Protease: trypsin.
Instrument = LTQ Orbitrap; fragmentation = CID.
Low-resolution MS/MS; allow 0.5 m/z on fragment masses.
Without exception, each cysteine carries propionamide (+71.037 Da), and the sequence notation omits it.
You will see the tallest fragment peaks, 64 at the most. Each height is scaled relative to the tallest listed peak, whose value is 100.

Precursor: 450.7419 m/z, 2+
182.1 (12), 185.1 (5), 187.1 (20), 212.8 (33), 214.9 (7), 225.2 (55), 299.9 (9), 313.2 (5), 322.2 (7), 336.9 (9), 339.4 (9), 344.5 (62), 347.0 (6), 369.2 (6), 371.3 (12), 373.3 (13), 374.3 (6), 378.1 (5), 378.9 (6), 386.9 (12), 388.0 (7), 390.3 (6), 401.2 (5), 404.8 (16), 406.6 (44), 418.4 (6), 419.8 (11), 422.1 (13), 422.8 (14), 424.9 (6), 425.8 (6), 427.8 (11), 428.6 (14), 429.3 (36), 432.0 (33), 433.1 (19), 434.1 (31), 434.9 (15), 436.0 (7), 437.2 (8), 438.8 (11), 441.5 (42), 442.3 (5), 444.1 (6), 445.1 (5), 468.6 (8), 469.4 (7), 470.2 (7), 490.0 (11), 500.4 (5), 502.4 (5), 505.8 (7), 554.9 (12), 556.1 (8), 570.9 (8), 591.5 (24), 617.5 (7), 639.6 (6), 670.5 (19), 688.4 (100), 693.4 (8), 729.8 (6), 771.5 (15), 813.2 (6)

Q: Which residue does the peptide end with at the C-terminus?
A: Arginine, symbol R.

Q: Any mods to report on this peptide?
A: No.

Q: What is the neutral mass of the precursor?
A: Subtract 1.00728 from the m/z and multiply the result by 2: 899.469 Da.

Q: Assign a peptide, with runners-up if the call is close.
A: VIPDAETR
Est. probability: 95%
Also possible: -

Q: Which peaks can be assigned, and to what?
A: 185.1 a2 | 212.8 b2 | 344.5 y6++ | 441.5 precursor-H2O++ | 688.4 y6

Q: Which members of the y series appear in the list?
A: y6.

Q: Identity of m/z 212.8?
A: The ion observed at m/z 212.8 is b2. It represents the first 2 residues (VI), charge 1+.

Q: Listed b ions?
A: b2.

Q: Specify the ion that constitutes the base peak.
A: That peak, m/z 688.4, is y6: the last 6 residues (PDAETR), charge 1+.